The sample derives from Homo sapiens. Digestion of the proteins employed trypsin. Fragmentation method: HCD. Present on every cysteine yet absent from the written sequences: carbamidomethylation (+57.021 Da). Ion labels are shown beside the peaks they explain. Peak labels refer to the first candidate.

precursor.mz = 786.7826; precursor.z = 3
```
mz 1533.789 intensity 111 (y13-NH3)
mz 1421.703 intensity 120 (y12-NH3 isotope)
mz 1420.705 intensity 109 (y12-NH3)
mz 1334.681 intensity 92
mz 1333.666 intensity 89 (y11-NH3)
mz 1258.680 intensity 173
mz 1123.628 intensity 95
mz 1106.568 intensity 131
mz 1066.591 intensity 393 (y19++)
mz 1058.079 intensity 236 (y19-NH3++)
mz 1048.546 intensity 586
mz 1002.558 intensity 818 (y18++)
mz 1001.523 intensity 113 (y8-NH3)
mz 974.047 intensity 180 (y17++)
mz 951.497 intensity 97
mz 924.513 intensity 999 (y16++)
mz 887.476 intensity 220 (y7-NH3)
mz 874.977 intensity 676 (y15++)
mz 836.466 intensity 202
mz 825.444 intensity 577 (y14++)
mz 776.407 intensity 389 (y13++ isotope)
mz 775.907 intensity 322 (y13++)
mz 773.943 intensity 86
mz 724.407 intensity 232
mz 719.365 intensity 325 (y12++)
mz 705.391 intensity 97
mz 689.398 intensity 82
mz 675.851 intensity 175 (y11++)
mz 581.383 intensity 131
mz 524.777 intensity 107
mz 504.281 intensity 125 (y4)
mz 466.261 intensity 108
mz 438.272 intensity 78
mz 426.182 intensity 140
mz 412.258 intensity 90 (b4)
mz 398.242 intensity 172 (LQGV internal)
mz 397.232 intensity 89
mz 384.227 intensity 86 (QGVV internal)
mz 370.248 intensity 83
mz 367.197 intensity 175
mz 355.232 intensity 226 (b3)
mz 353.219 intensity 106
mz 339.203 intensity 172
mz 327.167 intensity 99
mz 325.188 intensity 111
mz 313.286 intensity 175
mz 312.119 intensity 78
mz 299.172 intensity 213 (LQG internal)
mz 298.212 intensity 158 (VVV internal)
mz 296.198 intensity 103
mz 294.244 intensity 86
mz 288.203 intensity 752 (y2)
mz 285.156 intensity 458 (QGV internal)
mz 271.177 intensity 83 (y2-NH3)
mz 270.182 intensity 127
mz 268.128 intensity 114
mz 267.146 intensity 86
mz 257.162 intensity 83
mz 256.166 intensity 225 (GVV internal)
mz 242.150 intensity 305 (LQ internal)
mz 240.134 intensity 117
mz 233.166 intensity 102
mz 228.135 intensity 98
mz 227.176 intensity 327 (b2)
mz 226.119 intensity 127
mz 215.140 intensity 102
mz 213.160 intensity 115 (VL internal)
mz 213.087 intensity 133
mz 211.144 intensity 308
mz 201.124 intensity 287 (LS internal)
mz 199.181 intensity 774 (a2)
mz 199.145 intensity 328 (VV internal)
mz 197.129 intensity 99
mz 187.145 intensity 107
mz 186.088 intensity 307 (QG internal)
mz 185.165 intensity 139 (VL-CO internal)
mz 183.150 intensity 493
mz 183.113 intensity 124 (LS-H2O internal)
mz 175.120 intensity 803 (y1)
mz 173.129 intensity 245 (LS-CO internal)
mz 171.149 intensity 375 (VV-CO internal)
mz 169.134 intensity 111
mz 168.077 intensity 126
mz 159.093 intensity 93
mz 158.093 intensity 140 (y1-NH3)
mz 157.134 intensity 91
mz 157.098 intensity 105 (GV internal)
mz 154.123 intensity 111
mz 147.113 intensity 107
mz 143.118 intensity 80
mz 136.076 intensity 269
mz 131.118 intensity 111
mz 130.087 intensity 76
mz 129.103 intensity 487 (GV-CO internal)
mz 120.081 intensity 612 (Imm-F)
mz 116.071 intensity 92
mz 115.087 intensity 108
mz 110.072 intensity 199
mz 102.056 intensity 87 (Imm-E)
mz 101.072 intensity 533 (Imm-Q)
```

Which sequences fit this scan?
1. ILQGVVVVLSGFQNPFRSELR, 0.99

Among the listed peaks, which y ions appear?
y1, y2, y4, y11, y12, y13, y14, y15, y16, y17, y18 and y19.

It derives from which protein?
DNA repair protein XRCC1 (XRCC1, P18887), residues 319 to 339.

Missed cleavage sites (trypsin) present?
missed=1; after R17.

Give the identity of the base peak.
The signal at m/z 924.513 is annotated y16++: the last 16 residues (VVVLSGFQNPFRSELR), charge 2+.